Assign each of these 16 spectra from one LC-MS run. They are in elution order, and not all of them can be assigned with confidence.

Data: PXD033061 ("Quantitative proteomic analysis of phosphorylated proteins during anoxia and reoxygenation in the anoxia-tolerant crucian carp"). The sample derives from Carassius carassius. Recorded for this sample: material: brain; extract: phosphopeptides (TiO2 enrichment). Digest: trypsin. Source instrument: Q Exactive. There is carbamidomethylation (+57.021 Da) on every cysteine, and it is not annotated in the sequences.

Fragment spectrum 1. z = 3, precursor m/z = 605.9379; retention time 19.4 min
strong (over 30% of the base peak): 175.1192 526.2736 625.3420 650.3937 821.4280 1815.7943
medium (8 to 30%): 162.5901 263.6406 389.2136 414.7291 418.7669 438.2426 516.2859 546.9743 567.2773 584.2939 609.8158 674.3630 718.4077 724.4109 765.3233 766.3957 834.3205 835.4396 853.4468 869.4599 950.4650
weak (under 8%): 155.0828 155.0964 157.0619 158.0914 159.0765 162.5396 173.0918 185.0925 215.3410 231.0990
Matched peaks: 175.1192 [y1 +R], 389.2136 [y3 +VD], 526.2736 [y4 +H], 263.6406 [y4^2], 625.3420 [y5 +V], 724.4109 [y6 +V], 853.4468 [y7 +E], 765.3233 [y13^2], 159.0765 [b2 +SA], 158.0914 [y1-17], 835.4396 [y7-18], 1815.7943 [p]
Peptide: SAKDSDDDEEVVHVDR 0.99

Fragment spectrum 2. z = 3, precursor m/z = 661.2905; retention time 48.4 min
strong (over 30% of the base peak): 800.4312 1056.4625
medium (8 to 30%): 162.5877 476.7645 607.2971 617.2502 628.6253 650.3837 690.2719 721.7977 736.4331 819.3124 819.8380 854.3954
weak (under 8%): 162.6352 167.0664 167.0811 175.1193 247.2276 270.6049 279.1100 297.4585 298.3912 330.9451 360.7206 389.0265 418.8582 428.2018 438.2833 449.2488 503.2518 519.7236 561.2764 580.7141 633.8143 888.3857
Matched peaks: 800.4312 [y7], 449.2488 [y8^2 +P], 690.2719 [b6], 819.3124 [b7 +E], 736.4331 [y7-64], 721.7977 [b13-98^2], 628.6253 [p-98^3]
Peptide: SDSREDEVS[+79.9663]PPM[+15.9949]NPVVK 0.90

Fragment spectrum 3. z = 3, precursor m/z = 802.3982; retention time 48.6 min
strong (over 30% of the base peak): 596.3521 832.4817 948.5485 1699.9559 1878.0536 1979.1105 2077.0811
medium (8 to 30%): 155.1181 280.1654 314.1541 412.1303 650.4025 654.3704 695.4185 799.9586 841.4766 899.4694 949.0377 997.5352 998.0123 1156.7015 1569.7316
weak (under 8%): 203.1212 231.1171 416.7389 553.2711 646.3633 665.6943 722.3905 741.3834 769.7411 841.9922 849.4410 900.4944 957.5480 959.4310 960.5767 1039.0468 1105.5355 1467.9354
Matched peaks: 596.3521 [y5], 695.4185 [y6 +V], 832.4817 [y7 +H], 416.7389 [y7^2], 960.5767 [y8 +K], 1156.7015 [y10 +PV], 899.4694 [y16^2], 997.5352 [y18^2 +PV], 231.1171 [b2 +VM], 412.1303 [b3 +T[+79.9663]], 799.9586 [y15-98^2], 1699.9559 [y16-98], 948.5485 [y18-98^2], 2077.0811 [y19-98], 1039.0468 [y19-98^2], 314.1541 [b3-98], 203.1212 [a2], 769.7411 [p-98^3]
Peptide: VMT[+79.9663]PVTSGKTS[+79.9663]PVKHVPQPVR 0.60; else VMT[+79.9663]PVTS[+79.9663]GKTSPVKHVPQPVR 0.15; else VMT[+79.9663]PVTSGKT[+79.9663]SPVKHVPQPVR 0.10
Same sequence; the site is what is uncertain.

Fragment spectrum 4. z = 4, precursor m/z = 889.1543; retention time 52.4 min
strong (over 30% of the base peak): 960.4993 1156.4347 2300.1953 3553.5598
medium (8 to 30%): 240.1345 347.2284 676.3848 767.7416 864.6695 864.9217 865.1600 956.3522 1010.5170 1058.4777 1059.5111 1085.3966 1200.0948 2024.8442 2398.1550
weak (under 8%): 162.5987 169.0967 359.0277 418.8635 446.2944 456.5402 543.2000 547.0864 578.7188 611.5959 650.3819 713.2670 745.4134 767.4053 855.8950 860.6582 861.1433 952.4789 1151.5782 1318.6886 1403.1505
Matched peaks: 347.2284 [y3 +SIK], 446.2944 [y4 +V], 676.3848 [y6 +TE], 1058.4777 [y9 +SQS[+79.9663]], 2398.1550 [y21], 713.2670 [b6], 956.3522 [b8 +NE], 1085.3966 [b9 +E], 543.2000 [b9^2], 1156.4347 [b10 +A], 578.7188 [b10^2], 2024.8442 [b18], 745.4134 [y7-98], 960.4993 [y9-98], 1318.6886 [y12-98], 2300.1953 [y21-98], 864.6695 [p-98^4], 169.0967 [int. AP], 240.1345 [int. APA], 864.9217 [p-98^4 M+1]
Peptide: DACTHQNEEAPALSQKEDITEKSQS[+79.9663]TEVSIK 0.70; else DACTHQNEEAPALSQKEDITEKS[+79.9663]QSTEVSIK 0.15; else something else 0.15
Same sequence; the site is what is uncertain.

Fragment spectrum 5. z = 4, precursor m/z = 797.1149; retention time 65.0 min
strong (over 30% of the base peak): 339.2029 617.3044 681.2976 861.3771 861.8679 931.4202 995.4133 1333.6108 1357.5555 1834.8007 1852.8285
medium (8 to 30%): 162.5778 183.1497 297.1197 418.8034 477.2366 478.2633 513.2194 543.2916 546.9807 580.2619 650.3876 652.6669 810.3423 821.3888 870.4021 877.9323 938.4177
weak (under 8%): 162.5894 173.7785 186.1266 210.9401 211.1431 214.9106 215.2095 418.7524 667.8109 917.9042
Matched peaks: 477.2366 [y4], 681.2976 [y6 +GM[+15.9949]], 810.3423 [y7 +E], 995.4133 [y9 +GQ], 1333.6108 [y12 +PLQ], 1357.5555 [b12], 1852.8285 [b17], 931.4202 [y9-64], 821.3888 [b16-98^2], 861.3771 [b16-18^2], 861.8679 [b16-17^2], 1834.8007 [b17-18], 877.9323 [b17-98^2], 917.9042 [b17-18^2], 183.1497 [int. LP-28], 211.1431 [int. LP], 339.2029 [int. PLQ]
Peptide: KM[+15.9949]S[+79.9663]FEGAEGRPAPPTSLPLQGQEGM[+15.9949]SSQR 0.80; else something else 0.20

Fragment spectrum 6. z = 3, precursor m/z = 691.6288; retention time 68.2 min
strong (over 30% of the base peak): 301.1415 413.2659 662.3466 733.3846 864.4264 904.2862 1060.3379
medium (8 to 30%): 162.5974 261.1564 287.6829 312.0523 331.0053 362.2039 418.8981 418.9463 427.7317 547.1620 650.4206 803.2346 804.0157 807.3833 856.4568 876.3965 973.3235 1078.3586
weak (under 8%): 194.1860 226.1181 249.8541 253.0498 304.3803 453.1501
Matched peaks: 261.1564 [y2 +NK], 362.2039 [y3 +T], 662.3466 [y6 +SNV], 733.3846 [y7 +A], 864.4264 [y8 +M], 904.2862 [b7-18], 1078.3586 [b9-18]
Peptide: [+42.0106]-M[+15.9949]EHS[+79.9663]PTTSSLMASNVTNK 0.80; else something else 0.20

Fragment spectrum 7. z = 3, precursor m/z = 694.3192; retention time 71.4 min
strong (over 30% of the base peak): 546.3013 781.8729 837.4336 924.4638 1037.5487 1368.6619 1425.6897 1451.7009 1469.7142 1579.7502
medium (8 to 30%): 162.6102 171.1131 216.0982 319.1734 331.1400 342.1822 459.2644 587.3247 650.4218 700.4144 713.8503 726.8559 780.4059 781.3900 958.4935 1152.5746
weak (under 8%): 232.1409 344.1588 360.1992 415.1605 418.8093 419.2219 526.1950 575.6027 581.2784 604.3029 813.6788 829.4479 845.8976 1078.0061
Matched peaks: 232.1409 [y2 +GR], 319.1734 [y3 +S], 546.3013 [y5 +NL], 342.1822 [y6^2 +H], 780.4059 [y7 +P], 837.4336 [y8 +G], 419.2219 [y8^2], 924.4638 [y9 +S], 1037.5487 [y10 +L], 1152.5746 [y11 +D], 171.1131 [b2 +AV], 1368.6619 [y13-98], 1469.7142 [y14-98], 216.0982 [int. SQ], 344.1588 [int. SQQ]
Peptide: AVSQQTS[+79.9663]FDLSGPHNLSGR 0.65; else AVSQQT[+79.9663]SFDLSGPHNLSGR 0.15; else AVS[+79.9663]QQTSFDLSGPHNLSGR 0.15
Same sequence; the site is what is uncertain.

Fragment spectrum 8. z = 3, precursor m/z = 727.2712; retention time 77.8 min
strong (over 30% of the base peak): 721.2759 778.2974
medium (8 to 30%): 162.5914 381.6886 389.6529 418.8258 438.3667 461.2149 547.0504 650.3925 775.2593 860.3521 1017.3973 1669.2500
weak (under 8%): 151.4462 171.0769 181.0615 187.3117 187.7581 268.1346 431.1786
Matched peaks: 721.2759 [y5], 778.2974 [y6 +G], 389.6529 [y6^2], 860.3521 [y7-17], 775.2593 [b6-98], 1017.3973 [b8-98]
Peptide: HCS[+79.9663]QLS[+79.9663]LESTVGPCCER 0.65; else HCS[+79.9663]QLSLES[+79.9663]TVGPCCER 0.15; else HCS[+79.9663]QLSLEST[+79.9663]VGPCCER 0.05; else something else 0.15
Same sequence; the site is what is uncertain.

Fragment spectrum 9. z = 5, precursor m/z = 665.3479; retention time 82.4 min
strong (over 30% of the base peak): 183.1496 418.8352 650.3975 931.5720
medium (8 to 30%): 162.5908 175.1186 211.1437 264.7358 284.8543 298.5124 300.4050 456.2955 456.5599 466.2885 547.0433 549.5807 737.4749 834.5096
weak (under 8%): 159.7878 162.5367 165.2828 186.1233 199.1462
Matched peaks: 175.1186 [y1 +R], 456.2955 [y4 +PLA], 834.5096 [y8], 931.5720 [y9 +P], 466.2885 [y9^2], 211.1437 [b2 +LP], 183.1496 [a2], 186.1233 [int. GK]
Peptide: LPPGKPSAGDVNRPFSPPVHSSS[+79.9663]PPPLAPLAR 0.25; else LPPGKPSAGDVNRPFS[+79.9663]PPVHSSSPPPLAPLAR 0.15; else LPPGKPSAGDVNRPFSPPVHS[+79.9663]SSPPPLAPLAR 0.10; else LPPGKPS[+79.9663]AGDVNRPFSPPVHSSSPPPLAPLAR 0.05; else something else 0.45
Same sequence; the site is what is uncertain.

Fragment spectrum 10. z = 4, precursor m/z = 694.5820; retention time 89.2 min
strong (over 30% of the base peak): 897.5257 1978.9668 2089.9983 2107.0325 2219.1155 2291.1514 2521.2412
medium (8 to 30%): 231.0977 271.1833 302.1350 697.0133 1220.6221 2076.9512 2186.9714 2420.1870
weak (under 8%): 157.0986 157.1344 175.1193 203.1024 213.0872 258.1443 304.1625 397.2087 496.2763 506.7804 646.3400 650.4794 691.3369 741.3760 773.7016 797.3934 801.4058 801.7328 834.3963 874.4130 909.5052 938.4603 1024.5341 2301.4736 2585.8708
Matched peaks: 175.1193 [y1 +R], 271.1833 [y4^2 +PIR], 897.5257 [y7 +LNE], 506.7804 [y8^2 +D], 2076.9512 [y16], 157.0986 [b2 +GV], 258.1443 [b3 +T], 1978.9668 [y16-98], 2107.0325 [y17-98], 2291.1514 [y19-98], 2420.1870 [y20-98], 2521.2412 [y21-98], 203.1024 [int. TE-28], 213.0872 [int. TE-18], 231.0977 [int. TE], 302.1350 [int. TEA]
Peptide: GVTEAIQSFS[+79.9663]YRSQEDLNEPIRR 0.30; else GVTEAIQSFSYRS[+79.9663]QEDLNEPIRR 0.30; else GVTEAIQS[+79.9663]FSYRSQEDLNEPIRR 0.25; else something else 0.15
Same sequence; the site is what is uncertain.

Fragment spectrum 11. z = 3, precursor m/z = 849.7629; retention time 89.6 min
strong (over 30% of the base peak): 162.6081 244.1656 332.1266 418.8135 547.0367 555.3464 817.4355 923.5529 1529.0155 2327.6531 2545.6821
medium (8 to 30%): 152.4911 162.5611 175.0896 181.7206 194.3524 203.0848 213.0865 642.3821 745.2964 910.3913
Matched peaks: 244.1656 [y2 +PK], 555.3464 [y5 +PLT], 642.3821 [y6 +S], 923.5529 [y9 +PAI], 203.0848 [b2 +MA], 332.1266 [b3 +E], 175.0896 [a2]
Peptide: MAEVELKDVAGKDAS[+79.9663]PAISPLTPK 0.90

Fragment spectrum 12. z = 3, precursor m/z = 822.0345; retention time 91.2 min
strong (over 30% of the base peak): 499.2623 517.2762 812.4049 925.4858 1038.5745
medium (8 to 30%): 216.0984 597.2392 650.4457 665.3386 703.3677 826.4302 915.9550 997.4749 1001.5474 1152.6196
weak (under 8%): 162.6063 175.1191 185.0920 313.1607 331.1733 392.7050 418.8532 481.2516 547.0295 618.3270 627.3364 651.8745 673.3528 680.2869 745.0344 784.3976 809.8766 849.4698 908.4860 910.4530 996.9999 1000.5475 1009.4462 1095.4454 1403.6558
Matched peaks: 175.1191 [y1 +R], 597.2392 [y5], 665.3386 [b7], 812.4049 [b8 +F], 925.4858 [b9 +L], 1038.5745 [b10 +L], 1152.6196 [b11 +N], 627.3364 [b12^2 +T], 331.1733 [y3-98], 499.2623 [y5-98], 618.3270 [b12-18^2], 784.3976 [b16-18^2], 216.0984 [int. NT]
Peptide: VAAHTANFLLNTSSGTTT[+79.9663]PASS[+79.9663]R 0.15; else VAAHTANFLLNTSSGTTT[+79.9663]PAS[+79.9663]SR 0.15; else VAAHTANFLLNTSS[+79.9663]GTTTPASS[+79.9663]R 0.10; else VAAHTANFLLNTS[+79.9663]SGTTTPASS[+79.9663]R 0.10; else something else 0.50
Same sequence; the site is what is uncertain.

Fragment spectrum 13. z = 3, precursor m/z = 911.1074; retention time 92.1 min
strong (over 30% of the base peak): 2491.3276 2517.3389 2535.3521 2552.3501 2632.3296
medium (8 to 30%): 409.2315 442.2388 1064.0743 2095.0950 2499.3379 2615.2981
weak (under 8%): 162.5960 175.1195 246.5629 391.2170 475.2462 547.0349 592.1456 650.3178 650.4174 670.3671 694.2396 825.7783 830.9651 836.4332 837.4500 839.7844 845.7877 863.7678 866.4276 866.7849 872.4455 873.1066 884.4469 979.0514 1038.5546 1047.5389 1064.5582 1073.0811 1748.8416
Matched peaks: 175.1195 [y1 +R], 409.2315 [y3 +PH], 442.2388 [b4], 475.2462 [b9^2], 830.9651 [b15^2]
Peptide: ARVDHGAEIVIETLRLS[+79.9663]GGTS[+79.9663]PHR 0.55; else ARVDHGAEIVIETLRLSGGT[+79.9663]S[+79.9663]PHR 0.25; else something else 0.20
Same sequence; the site is what is uncertain.

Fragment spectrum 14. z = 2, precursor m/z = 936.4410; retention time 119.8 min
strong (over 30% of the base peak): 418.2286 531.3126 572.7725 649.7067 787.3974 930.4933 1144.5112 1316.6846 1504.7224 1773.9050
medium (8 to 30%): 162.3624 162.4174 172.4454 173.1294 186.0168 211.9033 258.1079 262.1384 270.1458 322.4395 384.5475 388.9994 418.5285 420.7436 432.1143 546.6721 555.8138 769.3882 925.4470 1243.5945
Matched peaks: 262.1384 [y2 +DK], 418.2286 [y4 +GV], 531.3126 [y5 +L], 930.4933 [y8 +YHV], 1316.6846 [y12], 787.3974 [y15-98^2], 270.1458 [b3-98], 1144.5112 [b11-98], 572.7725 [b11-98^2], 1243.5945 [b12-98], 173.1294 [a2]
Peptide: SLS[+79.9663]TSGESLYHVLGVDK 0.55; else SLSTS[+79.9663]GESLYHVLGVDK 0.25; else SLST[+79.9663]SGESLYHVLGVDK 0.10
Same sequence; the site is what is uncertain.

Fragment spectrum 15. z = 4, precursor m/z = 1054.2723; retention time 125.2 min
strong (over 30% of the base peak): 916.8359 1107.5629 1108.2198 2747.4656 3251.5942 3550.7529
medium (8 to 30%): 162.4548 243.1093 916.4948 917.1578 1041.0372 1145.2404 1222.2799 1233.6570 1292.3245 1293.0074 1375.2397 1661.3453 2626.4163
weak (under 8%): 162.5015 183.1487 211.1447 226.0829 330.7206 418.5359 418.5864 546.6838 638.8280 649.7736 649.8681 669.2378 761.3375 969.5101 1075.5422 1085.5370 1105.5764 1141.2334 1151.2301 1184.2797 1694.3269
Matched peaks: 1041.0372 [y19^2], 1233.6570 [y22^2 +EKK], 2747.4656 [y25 +PAL], 916.4948 [y25^3], 1292.3245 [y34^3], 243.1093 [b2 +NQ], 3550.7529 [y32-98], 226.0829 [b2-17], 916.8359 [y25^3 M+1]
Peptide: NQPLITEPS[+79.9663]YEDPALEKKETEVEEAAAIIAQRPSNPR 0.30; else NQPLITEPSY[+79.9663]EDPALEKKETEVEEAAAIIAQRPSNPR 0.15; else NQPLIT[+79.9663]EPSYEDPALEKKETEVEEAAAIIAQRPSNPR 0.15; else something else 0.40
Same sequence; the site is what is uncertain.

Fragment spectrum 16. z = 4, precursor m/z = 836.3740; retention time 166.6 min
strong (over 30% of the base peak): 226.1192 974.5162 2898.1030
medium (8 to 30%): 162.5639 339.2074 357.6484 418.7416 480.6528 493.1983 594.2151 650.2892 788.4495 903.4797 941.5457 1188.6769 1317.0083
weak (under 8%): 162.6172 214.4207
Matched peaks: 788.4495 [y8], 903.4797 [y9 +D], 974.5162 [y10 +A], 493.1983 [b4], 480.6528 [b9-98^2], 594.2151 [b11-98^2], 226.1192 [int. PQ]
Peptide: HSHMS[+79.9663]S[+79.9663]SGSINMLESPQLATLADDVTAALAK 0.10; else HSHMSS[+79.9663]SGS[+79.9663]INMLESPQLATLADDVTAALAK 0.10; else HSHMSS[+79.9663]S[+79.9663]GSINMLESPQLATLADDVTAALAK 0.10; else HSHMS[+79.9663]SSGS[+79.9663]INMLESPQLATLADDVTAALAK 0.05; else something else 0.65
Same sequence; the site is what is uncertain.